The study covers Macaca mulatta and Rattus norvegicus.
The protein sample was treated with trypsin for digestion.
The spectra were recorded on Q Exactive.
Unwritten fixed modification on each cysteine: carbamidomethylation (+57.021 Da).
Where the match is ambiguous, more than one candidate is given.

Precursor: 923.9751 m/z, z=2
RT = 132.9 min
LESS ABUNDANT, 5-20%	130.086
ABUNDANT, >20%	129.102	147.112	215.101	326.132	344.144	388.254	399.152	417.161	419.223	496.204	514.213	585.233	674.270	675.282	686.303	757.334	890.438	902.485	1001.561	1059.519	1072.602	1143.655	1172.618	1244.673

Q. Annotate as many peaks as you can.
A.
y1-H2O 129.102
y1-NH3 130.086
y1 147.112
b2 215.101
b3-H2O 326.132
b3 344.144
y4 419.223
b5-H2O 514.213
b7-H2O 686.303
b8-H2O 757.334
y9 902.485
y10 1001.561
y11 1072.602
y12 1143.655
y13 1244.673

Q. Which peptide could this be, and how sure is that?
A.
1. (ac)-ATESTATAAVAAELVSANK | near certain

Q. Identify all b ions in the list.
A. b2 and b3.